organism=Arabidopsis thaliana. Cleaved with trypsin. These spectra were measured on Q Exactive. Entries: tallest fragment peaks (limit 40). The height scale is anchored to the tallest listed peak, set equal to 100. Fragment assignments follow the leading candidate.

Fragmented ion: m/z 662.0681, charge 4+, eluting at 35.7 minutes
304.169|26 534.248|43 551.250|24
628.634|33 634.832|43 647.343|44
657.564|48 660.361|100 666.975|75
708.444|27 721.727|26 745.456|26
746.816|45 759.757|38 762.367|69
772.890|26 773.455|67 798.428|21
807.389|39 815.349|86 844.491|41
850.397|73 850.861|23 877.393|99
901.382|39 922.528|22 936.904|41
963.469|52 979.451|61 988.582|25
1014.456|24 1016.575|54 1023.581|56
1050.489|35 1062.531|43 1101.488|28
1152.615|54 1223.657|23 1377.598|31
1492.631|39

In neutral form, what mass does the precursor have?
The calculation (m/z − 1.00728) × 4 returns 2644.243 Da.

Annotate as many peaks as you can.
534.25 -> y4, 551.25 -> y9++, 628.63 -> b16+++, 634.83 -> b11++, 647.34 -> y5, 657.56 -> parent-H2O++++, 660.36 -> b5, 666.98 -> b17+++, 745.46 -> a6, 746.82 -> y12++, 762.37 -> y6, 772.89 -> b13++, 773.46 -> b6, 807.39 -> b14-H2O++, 815.35 -> y13++, 844.49 -> b7, 850.86 -> y14++, 877.39 -> y7, 901.38 -> y15++, 936.90 -> y16++, 988.58 -> a9, 1014.46 -> y8, 1016.58 -> b9, 1101.49 -> y9, 1377.60 -> y11, 1492.63 -> y12

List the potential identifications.
RIWFGIATAHDFESHDDITEER
Confidence: confident